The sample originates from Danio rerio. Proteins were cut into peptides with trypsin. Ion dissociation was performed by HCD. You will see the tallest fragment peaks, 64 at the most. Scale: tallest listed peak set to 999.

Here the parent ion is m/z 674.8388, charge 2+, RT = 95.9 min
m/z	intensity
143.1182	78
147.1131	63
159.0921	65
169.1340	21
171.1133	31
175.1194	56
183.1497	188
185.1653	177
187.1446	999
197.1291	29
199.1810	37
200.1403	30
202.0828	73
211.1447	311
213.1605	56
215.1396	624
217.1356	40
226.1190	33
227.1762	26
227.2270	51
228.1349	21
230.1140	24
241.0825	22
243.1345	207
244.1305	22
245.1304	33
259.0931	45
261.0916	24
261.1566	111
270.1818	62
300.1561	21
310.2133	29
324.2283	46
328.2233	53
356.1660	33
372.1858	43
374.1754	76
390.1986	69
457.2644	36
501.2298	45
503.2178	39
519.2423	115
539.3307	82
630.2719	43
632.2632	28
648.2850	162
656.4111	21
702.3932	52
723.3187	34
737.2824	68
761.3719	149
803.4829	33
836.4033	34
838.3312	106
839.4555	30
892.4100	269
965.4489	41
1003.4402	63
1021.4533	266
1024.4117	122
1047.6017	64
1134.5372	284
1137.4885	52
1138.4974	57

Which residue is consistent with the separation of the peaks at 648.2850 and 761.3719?
Here the gap is 113.0869, a match for leucine or isoleucine (L/I) with its residue mass of 113.0841.

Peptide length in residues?
Peptide length = 11 residues.

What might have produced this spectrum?
1. TLLEMLEEENK | 0.99

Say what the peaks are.
y1 (147.11), a2 (187.14), b2-18 (197.13), LL-28 internal (199.18), b2 (215.14), ML-28 internal (217.14), LL internal (227.18), EE-18 internal (241.08), LE internal (243.13), y2-17 (244.13), ML internal (245.13), EE internal (259.09), EM internal (261.09), y2 (261.16), b3-18 (310.21), b3 (328.22), LEM-18 internal (356.17), y3-18 (372.19), LEM internal (374.18), y3 (390.20), b4 (457.26), y4-18 (501.23), EMLE internal (503.22), y4 (519.24), y5-18 (630.27), y5 (648.29), y6 (761.37), y7 (892.41), y8-18 (1003.44), y8 (1021.45), y9 (1134.54)

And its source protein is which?
Glycoprotein-N-acetylgalactosamine 3-beta-galactosyltransferase 1-B (c1galt1lb, Q7SYI5), residues 45 to 55.

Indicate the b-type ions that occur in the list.
b2, b3 and b4.

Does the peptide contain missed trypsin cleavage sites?
No site was missed.